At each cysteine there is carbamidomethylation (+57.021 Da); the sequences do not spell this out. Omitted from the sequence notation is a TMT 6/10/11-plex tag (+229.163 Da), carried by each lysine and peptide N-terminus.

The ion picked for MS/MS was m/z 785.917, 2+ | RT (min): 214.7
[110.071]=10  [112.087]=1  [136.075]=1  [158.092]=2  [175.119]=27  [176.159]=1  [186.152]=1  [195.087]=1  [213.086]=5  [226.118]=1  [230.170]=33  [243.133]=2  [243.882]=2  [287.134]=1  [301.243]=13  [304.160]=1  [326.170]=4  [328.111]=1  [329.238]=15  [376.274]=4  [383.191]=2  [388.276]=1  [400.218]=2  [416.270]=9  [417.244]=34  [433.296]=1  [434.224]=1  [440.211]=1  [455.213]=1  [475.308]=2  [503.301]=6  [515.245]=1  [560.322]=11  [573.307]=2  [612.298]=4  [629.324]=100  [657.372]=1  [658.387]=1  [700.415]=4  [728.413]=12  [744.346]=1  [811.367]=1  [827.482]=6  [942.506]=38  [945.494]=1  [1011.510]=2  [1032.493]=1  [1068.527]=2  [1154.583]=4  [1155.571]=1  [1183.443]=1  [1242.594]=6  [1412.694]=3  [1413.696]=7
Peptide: VSSGPAVDPDLER
ID confidence: confident
Matched intensity: 89% | Bonds covered: 11 of 12 | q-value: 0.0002 | Precursor neutral mass: 1569.819 Da | Residues whose order the peaks leave open: P9-D10
Ion assignments: y1 at 175.119, y2 at 304.160, y3 at 417.244, y5 at 629.324, y6 at 744.346, y9 at 1011.510, y10 at 1068.527, y11 at 1155.571, y12 at 1242.594, b1 at 329.238, b2 at 416.270, b3 at 503.301, b4 at 560.322, b5 at 657.372, b6 at 728.413, b7 at 827.482, b8 at 942.506, b10 at 1154.583, y1-NH3 at 158.092, y2-NH3 at 287.134, y3-NH3 at 400.218, y4-NH3 at 515.245, y5-NH3 at 612.298, a1 at 301.243, a2 at 388.276, a3 at 475.308, a6 at 700.415, DP internal at 213.086, GPA internal at 226.118, LE internal at 243.133, PDL internal at 326.170, DPD internal at 328.111, PAVD internal at 383.191, PDLE internal at 455.213, imm R-NH3 at 112.087, intact tag at 230.170

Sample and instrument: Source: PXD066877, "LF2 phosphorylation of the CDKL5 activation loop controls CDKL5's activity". Organism: Chlamydomonas reinhardtii. The study asks how the kinase CDKL5 (LF5) is activated by LF2 and how its loss changes cilia in Chlamydomonas. Purified flagella from wild type and lf5 mutant cells, along with CDKL5 mutant and rescued strains, were compared by TMT-labelled proteomics and phosphoproteomics. Each run holds a TMT mix of several strains. Conditions of this sample: method: TMT 6-plex, Q Exactive Plus. Digested with trypsin. Fragmented using HCD.